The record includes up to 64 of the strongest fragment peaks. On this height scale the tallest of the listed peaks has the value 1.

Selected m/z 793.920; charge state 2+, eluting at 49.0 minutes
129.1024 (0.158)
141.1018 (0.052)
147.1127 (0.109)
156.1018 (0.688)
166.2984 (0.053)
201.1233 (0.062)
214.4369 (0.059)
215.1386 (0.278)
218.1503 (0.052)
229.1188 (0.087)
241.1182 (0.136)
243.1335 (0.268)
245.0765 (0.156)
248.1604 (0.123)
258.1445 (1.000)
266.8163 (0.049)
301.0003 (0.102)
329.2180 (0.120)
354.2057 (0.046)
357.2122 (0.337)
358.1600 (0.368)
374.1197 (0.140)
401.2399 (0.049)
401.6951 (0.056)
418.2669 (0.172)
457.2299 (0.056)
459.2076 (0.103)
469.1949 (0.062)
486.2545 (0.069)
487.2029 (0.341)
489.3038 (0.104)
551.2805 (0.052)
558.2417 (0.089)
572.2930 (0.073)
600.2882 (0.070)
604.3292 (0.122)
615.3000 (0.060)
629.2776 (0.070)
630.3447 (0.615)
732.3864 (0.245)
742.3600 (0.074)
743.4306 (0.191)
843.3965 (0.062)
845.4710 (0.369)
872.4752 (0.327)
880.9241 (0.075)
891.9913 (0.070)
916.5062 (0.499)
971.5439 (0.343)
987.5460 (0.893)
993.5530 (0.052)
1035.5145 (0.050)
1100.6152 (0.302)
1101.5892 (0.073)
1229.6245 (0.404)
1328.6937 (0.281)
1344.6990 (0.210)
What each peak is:
ion	m/z
y1	147.1127
y2	218.1503
y4	489.3038
y5	604.3292
y6	732.3864
y7	845.4710
y8	916.5062
y9	987.5460
y12	1344.6990
b2	243.1335
b3	358.1600
b4	487.2029
b5	600.2882
b7	742.3600
y1-H2O	129.1024
y2-NH3	201.1233
b4-H2O	469.1949
a2	215.1386
a4	459.2076
a5	572.2930
internal EDE	374.1197
Call: IEDEIAALQDK[+72.0211]AAK (prob. 90%)
Elemental formula: C68H115N17O26; Explained intensity: 41%; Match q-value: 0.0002; Stretches of unproven order: I1-E2, K11-A12

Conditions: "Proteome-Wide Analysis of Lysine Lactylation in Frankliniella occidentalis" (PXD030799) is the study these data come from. organism=Frankliniella sp. BIOUG14947-G11. Experimental condition: material: whole insect; extract: anti-lactyllysine immunoaffinity enrichment. Proteins were proteolysed with trypsin. Instrument used: Q Exactive HF. Fragmentation used: HCD.